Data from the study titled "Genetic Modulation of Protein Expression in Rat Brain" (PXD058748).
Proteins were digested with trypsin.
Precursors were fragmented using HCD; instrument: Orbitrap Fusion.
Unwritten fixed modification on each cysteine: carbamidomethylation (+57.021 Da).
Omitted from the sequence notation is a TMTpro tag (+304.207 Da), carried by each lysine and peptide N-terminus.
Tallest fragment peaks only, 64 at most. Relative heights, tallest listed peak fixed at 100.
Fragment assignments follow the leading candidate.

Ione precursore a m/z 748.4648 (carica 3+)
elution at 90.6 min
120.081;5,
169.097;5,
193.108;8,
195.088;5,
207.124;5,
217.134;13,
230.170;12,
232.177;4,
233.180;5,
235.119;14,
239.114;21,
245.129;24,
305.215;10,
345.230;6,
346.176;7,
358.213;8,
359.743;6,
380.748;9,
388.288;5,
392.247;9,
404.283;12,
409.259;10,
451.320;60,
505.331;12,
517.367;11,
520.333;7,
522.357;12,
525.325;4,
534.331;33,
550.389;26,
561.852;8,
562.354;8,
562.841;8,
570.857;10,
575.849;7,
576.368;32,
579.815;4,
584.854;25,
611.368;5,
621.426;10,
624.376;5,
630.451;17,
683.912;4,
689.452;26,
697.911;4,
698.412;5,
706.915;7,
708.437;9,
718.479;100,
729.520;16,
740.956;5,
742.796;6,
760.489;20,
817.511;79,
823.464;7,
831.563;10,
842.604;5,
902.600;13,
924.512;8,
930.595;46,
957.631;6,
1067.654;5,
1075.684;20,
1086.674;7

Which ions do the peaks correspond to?
451.320 (y1) | 550.389 (y2) | 621.426 (y3) | 718.479 (y4) | 359.743 (y4^2+) | 831.563 (y5) | 1075.684 (y7) | 392.247 (b1) | 505.331 (b2) | 576.368 (b3) | 689.452 (b4) | 760.489 (b5) | 817.511 (b6) | 930.595 (b7) | 1067.654 (b8) | 534.331 (b8^2+) | 584.854 (b9^2+) | 706.915 (b11^2+) | 525.325 (b8-H2O^2+) | 575.849 (b9-H2O^2+) | 624.376 (b10-H2O^2+) | 697.911 (b11-H2O^2+) | 902.600 (a7) | 742.796 (precursor-NH3^3+) | 169.097 (int PA) | 217.134 (int PF-CO) | 239.114 (int HT) | 245.129 (int PF) | 346.176 (int TPF) | 358.213 (int PFL) | 120.081 (F immonium) | 305.215 (intact tag) | 698.412 (b11-H2O^2+ iso1)

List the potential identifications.
SLALAGIHTPFLPAVK
Est. probability: 99%
Probably mixed in: VLLVIDEPHTDWAK, 3+, precursor 748.77. Ions: 517.367 (b2) | 522.357 (y2) | 630.451 (b3) | 708.437 (y3) | 729.520 (b4) | 823.464 (y4) | 842.604 (b5) | 924.512 (y5) | 957.631 (b6) | 1086.674 (b7)